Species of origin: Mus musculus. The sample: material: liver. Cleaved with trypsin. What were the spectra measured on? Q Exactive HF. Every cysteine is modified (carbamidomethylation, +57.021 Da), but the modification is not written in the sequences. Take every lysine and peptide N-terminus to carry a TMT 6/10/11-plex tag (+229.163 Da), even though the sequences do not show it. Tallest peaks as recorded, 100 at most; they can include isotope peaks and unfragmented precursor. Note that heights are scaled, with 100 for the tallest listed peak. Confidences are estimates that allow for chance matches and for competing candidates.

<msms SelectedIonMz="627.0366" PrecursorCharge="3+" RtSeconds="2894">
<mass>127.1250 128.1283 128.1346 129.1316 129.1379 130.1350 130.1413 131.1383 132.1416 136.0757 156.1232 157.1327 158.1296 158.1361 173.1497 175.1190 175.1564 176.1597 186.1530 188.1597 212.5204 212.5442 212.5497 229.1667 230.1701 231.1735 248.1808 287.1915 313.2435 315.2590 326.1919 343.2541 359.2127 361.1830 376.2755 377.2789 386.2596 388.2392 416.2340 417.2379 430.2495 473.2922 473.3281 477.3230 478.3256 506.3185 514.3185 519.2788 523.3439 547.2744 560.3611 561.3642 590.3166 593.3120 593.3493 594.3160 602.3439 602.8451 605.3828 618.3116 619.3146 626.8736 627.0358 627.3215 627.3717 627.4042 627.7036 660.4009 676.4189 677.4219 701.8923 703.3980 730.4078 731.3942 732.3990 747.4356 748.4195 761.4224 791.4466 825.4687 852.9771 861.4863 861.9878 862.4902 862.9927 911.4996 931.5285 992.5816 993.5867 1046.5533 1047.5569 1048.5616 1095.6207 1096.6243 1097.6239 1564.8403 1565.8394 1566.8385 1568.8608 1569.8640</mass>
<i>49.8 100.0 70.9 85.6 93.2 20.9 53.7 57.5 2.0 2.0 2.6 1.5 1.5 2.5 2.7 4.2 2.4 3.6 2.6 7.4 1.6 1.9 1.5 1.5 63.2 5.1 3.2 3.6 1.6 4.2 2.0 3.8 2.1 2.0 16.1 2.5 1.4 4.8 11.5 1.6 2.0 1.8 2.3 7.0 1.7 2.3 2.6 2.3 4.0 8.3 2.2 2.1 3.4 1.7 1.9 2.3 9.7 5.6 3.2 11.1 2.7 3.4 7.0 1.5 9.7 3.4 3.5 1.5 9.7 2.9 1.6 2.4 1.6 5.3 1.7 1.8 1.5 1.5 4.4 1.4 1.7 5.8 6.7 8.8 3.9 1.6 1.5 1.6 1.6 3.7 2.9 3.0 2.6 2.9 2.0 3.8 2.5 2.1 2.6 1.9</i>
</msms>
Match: GEMAIKDAQTK
Probability: 0.99
Mods: only the fixed ones | Molecular formula: C73[13C]12H146N17[15N]3O24S | Error: +1.4 ppm | Explained intensity: 82% | Backbone bonds with an ion: 10 of 10 | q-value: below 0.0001 | Protein: Keratin, type II cytoskeletal 8 (Krt8, P11679) | Protein's organism: Mus musculus | Observed mass: 1878.088 Da
Fragment assignments: 376.2755 -> y1; 477.3230 -> y2; 605.3828 -> y3; 676.4189 -> y4; 791.4466 -> y5; 287.1915 -> b1; 416.2340 -> b2; 547.2744 -> b3; 618.3116 -> b4; 731.3942 -> b5; 602.3439 -> b7++; 701.8923 -> b9++; 388.2392 -> a2; 519.2788 -> a3; 590.3166 -> a4; 703.3980 -> a5; 627.0358 -> parent+++; 230.1701 -> intact tag; 127.1250 -> reporter ion; 128.1283 -> reporter ion; 128.1346 -> reporter ion; 129.1316 -> reporter ion; 129.1379 -> reporter ion; 130.1350 -> reporter ion; 130.1413 -> reporter ion; 131.1383 -> reporter ion; 132.1416 -> reporter ion isotope; 231.1735 -> intact tag isotope; 377.2789 -> y1 isotope; 417.2379 -> b2 isotope; 478.3256 -> y2 isotope; 602.8451 -> b7++ isotope; 619.3146 -> b4 isotope; 627.3717 -> parent+++ isotope; 627.7036 -> parent+++ 2nd isotope; 677.4219 -> y4 isotope; 732.3990 -> b5 isotope